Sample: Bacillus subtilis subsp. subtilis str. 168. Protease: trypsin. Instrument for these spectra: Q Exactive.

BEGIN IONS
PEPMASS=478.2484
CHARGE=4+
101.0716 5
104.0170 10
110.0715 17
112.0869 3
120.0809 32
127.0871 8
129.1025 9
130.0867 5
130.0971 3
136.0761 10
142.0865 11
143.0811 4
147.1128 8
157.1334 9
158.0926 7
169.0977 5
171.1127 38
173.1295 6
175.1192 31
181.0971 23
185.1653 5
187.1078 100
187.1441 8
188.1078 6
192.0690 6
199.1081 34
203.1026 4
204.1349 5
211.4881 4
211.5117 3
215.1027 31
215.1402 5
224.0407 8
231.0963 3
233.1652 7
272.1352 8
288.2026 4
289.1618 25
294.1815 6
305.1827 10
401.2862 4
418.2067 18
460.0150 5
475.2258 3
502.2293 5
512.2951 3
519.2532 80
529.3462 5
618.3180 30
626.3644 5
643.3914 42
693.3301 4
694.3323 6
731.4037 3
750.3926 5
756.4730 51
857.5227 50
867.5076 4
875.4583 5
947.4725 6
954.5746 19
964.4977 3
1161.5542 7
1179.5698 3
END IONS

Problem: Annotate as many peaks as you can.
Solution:
- y1, 175.1192
- y2, 289.1618
- y3, 418.2067
- y4, 519.2532
- y5, 618.3180
- y6, 731.4037
- y8, 875.4583
- b2, 215.1027
- b12, 1179.5698
- y1-NH3, 158.0926
- y2-NH3, 272.1352
- y4-NH3, 502.2293
- b12-H2O, 1161.5542
- a2, 187.1078
- internal LG, 171.1127
- internal TE-CO, 203.1026
- internal TE, 231.0963
- imm Q, 101.0716
- imm H, 110.0715
- imm R-NH3, 112.0869

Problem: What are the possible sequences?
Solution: DVLGTHVNQAGSLVTENR
Confidence in the match: firm, 99%

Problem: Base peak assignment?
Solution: Assignment for m/z 187.1078: a2, i.e. the first 2 residues (DV), charge 1+, minus CO.